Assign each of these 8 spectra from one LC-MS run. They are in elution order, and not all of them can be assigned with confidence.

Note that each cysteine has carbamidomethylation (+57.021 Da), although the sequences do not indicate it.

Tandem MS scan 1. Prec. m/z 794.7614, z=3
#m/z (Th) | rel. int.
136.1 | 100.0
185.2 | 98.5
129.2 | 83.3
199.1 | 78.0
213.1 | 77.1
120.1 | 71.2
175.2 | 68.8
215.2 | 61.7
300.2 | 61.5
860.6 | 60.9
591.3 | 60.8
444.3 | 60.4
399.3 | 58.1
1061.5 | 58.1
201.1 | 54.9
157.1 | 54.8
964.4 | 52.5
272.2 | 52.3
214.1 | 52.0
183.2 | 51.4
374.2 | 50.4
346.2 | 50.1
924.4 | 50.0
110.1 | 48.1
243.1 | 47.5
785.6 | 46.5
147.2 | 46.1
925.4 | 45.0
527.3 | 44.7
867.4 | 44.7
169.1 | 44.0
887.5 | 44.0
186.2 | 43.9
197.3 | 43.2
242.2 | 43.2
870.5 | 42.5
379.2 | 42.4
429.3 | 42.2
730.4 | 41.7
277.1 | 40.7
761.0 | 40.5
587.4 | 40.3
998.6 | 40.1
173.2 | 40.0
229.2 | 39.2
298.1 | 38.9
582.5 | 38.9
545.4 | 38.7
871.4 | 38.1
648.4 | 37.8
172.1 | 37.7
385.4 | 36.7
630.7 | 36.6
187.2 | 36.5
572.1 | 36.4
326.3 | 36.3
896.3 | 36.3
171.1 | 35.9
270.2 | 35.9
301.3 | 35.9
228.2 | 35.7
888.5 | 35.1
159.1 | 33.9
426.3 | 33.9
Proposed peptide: VIANHLINVDLGVVGYLPDGM[Oxidation]R at M+1 [more likely than not]
Annotation:
imm Y: 136.1
a2+: 185.2
b2+: 213.1
y1+: 175.2
y5+: 591.3
y1-H2O+: 157.1
y8+: 924.4
imm H: 110.1
y7+: 867.4
y3+: 379.2
b10++: 545.4
b6+: 648.4
b12++: 630.7
b17++: 896.3

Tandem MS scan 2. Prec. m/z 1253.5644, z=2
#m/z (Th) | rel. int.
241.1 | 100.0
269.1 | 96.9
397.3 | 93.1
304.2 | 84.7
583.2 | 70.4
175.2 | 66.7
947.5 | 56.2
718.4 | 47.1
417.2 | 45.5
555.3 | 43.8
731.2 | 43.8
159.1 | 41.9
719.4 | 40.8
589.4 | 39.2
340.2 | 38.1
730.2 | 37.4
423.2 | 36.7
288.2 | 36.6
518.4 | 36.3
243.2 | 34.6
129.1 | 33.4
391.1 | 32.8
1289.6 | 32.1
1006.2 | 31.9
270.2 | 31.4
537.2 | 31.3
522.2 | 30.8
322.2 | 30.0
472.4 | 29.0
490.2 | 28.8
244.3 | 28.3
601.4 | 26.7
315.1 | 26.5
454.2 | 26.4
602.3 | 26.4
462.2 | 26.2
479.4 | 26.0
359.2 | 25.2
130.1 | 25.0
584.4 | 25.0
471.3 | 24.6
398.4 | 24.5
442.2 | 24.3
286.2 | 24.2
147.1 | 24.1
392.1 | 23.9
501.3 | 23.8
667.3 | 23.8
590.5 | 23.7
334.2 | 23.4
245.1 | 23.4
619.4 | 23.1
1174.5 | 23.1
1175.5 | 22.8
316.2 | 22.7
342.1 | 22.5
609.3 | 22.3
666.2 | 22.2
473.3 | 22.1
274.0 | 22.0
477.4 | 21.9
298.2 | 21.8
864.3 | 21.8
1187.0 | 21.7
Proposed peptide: [Delta:H(2)C(2)]-ELAGWM[Oxidation]CDVLDNINDEATIER [highly likely]
Bonds covered: 14 of 20; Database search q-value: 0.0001
Annotation:
a2+: 241.1
b2+: 269.1
b4+: 397.3
y2+: 304.2
b5+: 583.2
y1+: 175.2
y8+: 947.5
y6+: 718.4
y3+: 417.2
imm W: 159.1
y5+: 589.4
b3+: 340.2
b6+: 730.2
y4+: 518.4
y11+: 1289.6
b3-H2O+: 322.2
b5+ isotope: 584.4
b4+ isotope: 398.4
y2-H2O+: 286.2
y4-NH3+: 501.3
y10+: 1174.5

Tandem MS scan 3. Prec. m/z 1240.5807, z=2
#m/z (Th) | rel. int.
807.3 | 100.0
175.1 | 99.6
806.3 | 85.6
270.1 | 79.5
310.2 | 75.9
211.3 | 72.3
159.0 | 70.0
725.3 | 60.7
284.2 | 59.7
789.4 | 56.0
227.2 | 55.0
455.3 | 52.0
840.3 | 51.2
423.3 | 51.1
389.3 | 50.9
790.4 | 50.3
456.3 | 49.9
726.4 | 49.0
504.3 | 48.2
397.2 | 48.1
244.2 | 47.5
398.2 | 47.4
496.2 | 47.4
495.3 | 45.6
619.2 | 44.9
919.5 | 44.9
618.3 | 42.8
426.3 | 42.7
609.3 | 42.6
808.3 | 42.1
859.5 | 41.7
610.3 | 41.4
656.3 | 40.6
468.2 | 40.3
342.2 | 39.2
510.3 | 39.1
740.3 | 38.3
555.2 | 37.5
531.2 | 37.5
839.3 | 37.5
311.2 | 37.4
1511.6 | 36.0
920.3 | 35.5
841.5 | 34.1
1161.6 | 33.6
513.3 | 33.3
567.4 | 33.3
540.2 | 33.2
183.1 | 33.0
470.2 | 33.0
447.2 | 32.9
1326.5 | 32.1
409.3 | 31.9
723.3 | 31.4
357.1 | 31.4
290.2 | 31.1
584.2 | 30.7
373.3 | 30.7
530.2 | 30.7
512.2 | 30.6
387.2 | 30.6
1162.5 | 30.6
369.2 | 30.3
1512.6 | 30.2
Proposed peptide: SNN[Deamidated]GSSPLVLWYNQLGMNDVDR [less likely] / SN[Deamidated]NGSSPLVLWYNQLGMNDVDR [less likely] / SNNGSSPLVLWYNQLGMN[Deamidated]DVDR [less likely] / SNNGSSPLVLWYN[Deamidated]QLGMNDVDR [less likely]
Localization is not certain.
Annotation, taking the likeliest candidate:
y1+: 175.1
y7+: 806.3
imm W: 159.0
b9-NH3+: 840.3
y3+: 389.3
y4+: 504.3
y8+: 919.5
y5+: 618.3
b8-H2O+: 740.3
b6-NH3+: 531.2
b9-H2O+: 839.3
b9-NH3+ isotope: 841.5
y10+: 1161.6
b4-NH3+: 357.1
y2+: 290.2
b6-H2O+: 530.2
y10+ isotope: 1162.5

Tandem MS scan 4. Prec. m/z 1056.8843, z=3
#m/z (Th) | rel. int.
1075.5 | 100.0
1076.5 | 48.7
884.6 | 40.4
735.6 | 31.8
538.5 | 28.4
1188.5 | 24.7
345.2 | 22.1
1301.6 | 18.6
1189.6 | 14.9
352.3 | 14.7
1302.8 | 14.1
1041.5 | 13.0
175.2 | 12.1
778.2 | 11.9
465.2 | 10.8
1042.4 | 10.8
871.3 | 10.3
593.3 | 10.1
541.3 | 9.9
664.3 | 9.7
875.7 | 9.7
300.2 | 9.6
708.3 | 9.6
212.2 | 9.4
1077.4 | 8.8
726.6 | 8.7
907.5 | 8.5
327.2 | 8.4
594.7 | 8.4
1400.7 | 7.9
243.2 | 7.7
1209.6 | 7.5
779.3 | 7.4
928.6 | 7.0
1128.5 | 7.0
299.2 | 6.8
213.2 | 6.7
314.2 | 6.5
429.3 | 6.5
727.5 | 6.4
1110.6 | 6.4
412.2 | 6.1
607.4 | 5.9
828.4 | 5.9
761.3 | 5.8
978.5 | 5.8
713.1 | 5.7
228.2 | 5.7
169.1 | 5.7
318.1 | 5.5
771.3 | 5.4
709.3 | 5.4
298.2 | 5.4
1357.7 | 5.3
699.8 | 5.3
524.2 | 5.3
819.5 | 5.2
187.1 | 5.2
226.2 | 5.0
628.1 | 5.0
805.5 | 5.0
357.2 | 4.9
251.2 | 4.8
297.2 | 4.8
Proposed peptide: TLHLQDYGLSVGNAAN[Deamidated]LVILPAENGFDAVR [about even] / TLHLQDYGLSVGNAANLVILPAENGFDAVR at M+1 [less likely] / TLHLQDYGLSVGN[Deamidated]AANLVILPAENGFDAVR [less likely]
Annotation, taking the likeliest candidate:
y10+: 1075.5
y10+ isotope: 1076.5
b17++: 884.6
b14++: 735.6
y10++: 538.5
y11+: 1188.5
y3+: 345.2
y12+: 1301.6
y11+ isotope: 1189.6
b3+: 352.3
y12+ isotope: 1302.8
b9+: 1041.5
y1+: 175.2
b4+: 465.2
b9+ isotope: 1042.4
b7+: 871.3
b5+: 593.3
y6+: 664.3
b6+: 708.3
y8+: 907.5
y3-H2O+: 327.2
y11++: 594.7
y13+: 1400.7
b11-H2O+: 1209.6
b8+: 928.6
b10+: 1128.5
y5+: 607.4
b16++: 828.4
y7-NH3+: 761.3
y9+: 978.5
b6+ isotope: 709.3
b13++: 699.8
b16-H2O++: 819.5
a2+: 187.1
b5++: 297.2

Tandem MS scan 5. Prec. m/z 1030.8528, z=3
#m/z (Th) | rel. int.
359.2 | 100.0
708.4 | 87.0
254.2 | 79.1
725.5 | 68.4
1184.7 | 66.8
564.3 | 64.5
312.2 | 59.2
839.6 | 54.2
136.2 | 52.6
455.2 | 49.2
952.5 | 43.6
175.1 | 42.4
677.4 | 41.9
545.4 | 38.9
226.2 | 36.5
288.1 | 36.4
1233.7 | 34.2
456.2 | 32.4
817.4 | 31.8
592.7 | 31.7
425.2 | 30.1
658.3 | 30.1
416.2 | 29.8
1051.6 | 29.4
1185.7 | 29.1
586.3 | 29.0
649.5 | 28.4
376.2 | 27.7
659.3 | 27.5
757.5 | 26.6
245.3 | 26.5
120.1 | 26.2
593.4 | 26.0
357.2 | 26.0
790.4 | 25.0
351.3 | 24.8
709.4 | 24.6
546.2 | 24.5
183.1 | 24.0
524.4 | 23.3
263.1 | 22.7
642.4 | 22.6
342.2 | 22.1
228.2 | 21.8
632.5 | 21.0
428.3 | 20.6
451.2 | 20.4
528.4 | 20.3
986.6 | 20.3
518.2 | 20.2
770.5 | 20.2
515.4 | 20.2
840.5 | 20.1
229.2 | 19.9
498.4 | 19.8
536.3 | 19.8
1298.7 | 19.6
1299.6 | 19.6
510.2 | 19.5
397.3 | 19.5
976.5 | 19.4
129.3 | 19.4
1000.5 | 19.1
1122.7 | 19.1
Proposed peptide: [Delta:H(2)C(2)]-INPIEDMPYDENGTPVDIVLNPLGVPSR [about even]
Annotation:
y3+: 359.2
b6+: 708.4
b2+: 254.2
y7+: 725.5
y8+: 839.6
imm Y: 136.2
y9+: 952.5
y1+: 175.1
a2+: 226.2
y16++: 817.4
y10+: 1051.6
y2-NH3+: 245.3
b5+: 593.4
b3+: 351.3
b6+ isotope: 709.4
y3-NH3+: 342.2
y5+: 515.4
y8+ isotope: 840.5

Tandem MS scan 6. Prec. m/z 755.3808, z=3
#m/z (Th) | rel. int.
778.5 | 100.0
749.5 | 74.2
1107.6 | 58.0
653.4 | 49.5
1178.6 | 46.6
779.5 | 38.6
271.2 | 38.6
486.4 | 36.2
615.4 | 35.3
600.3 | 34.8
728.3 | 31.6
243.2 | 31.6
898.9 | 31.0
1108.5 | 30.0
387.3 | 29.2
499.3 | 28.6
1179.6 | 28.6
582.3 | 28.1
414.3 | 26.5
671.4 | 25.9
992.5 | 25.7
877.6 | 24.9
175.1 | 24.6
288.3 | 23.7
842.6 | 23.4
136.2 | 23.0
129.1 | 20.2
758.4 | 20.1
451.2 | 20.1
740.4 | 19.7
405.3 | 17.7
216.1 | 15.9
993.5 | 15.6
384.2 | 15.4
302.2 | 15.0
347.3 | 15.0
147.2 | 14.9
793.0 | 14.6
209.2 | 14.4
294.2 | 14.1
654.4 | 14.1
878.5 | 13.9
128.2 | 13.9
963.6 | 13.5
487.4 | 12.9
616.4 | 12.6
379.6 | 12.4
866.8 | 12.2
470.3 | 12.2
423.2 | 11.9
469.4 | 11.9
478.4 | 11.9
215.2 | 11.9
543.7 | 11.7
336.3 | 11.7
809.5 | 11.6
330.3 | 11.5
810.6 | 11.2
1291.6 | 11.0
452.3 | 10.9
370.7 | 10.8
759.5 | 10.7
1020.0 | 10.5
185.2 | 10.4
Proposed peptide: [Acetyl]-LDLDTASSQLADDVYEVVLR [highly likely]
Bonds covered: 17 of 19; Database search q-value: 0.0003
Annotation:
y6+: 778.5
precursor-H2O+++: 749.5
y9+: 1107.6
b6-H2O+: 653.4
y10+: 1178.6
y6+ isotope: 779.5
b2+: 271.2
y4+: 486.4
y5+: 615.4
b5+: 600.3
a2+: 243.2
y9+ isotope: 1108.5
y3+: 387.3
b4+: 499.3
y10+ isotope: 1179.6
b5-H2O+: 582.3
b6+: 671.4
y8+: 992.5
y7+: 877.6
y1+: 175.1
y2+: 288.3
imm Y: 136.2
b7+: 758.4
b7-H2O+: 740.4
y8+ isotope: 993.5
b3+: 384.2
b6-H2O+ isotope: 654.4
y7+ isotope: 878.5
a1+: 128.2
y4+ isotope: 487.4
y5+ isotope: 616.4
b10++: 543.7
y11+: 1291.6
b7+ isotope: 759.5

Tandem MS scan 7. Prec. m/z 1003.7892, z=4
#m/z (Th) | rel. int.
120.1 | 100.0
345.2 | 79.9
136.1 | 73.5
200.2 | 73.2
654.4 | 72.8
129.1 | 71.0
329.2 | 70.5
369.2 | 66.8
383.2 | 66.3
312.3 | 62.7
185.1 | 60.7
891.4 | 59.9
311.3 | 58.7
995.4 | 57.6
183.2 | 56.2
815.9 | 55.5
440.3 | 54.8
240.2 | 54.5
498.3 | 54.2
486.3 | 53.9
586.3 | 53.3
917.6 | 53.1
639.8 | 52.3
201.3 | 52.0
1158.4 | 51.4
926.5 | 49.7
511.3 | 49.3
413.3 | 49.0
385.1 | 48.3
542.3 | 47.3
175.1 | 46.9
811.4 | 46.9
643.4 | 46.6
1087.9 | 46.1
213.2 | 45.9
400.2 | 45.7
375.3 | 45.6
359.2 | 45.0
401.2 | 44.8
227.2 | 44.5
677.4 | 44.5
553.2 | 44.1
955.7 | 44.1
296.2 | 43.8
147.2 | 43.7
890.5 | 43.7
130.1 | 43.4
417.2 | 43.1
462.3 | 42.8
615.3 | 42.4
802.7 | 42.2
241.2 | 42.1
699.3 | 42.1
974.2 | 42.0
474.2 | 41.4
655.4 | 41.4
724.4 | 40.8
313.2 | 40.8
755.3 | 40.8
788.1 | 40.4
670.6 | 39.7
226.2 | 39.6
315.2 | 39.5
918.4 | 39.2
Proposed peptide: QEAALGAGAAHSEALNFIVNTILAQKPELSAQLTAIGHR at M+1 [less likely] / QEAALGAGAAHSEALNFIVNTILAQKPELSAQ[Deamidated]LTAIGHR [less likely] / QEAALGAGAAHSEALNFIVNTILAQ[Deamidated]KPELSAQLTAIGHR [less likely]
Annotation, taking the likeliest candidate:
imm F: 120.1
y6+: 654.4
b3+: 329.2
y3+: 369.2
y2+: 312.3
y1+: 175.1
b4+: 400.2
y5+: 553.2

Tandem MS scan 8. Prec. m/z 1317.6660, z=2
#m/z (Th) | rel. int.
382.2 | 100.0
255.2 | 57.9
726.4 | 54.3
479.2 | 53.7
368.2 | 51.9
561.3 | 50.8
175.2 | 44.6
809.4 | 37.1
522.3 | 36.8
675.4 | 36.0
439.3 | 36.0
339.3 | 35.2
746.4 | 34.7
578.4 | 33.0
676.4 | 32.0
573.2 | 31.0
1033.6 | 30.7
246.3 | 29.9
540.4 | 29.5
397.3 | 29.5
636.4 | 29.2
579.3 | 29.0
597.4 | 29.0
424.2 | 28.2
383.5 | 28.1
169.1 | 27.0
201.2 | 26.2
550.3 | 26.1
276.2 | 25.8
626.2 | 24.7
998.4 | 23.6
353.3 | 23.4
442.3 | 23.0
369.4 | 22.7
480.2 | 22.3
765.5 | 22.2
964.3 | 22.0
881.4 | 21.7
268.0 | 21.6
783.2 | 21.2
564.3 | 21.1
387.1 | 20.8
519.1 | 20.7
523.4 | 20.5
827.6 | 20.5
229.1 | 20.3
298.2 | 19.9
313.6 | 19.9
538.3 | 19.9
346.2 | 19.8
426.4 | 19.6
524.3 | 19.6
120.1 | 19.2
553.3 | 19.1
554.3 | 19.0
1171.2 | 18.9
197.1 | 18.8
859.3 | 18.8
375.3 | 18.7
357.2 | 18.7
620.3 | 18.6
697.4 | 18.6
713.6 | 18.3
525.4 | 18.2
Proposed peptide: [Delta:H(2)C(2)]-LDIATGETIEFAEVLM[Oxidation]IANGEEVK [highly likely]
Bonds covered: 11 of 23; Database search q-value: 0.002
Annotation:
b2+: 255.2
b7+: 726.4
b3+: 368.2
y5+: 561.3
b8-H2O+: 809.4
b5-H2O+: 522.3
y6+: 675.4
b4+: 439.3
y7+: 746.4
y2+: 246.3
b5+: 540.4
b6+: 597.4
imm F: 120.1
y3+: 375.3

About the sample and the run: Taxon: Salmonella phage SPN3US. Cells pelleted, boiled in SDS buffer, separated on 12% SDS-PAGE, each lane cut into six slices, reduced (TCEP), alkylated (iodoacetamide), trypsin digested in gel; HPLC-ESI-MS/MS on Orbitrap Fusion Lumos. Protein digestion was performed with trypsin. The instrument used was Orbitrap Fusion Lumos. Fragment tolerance: 0.5 m/z.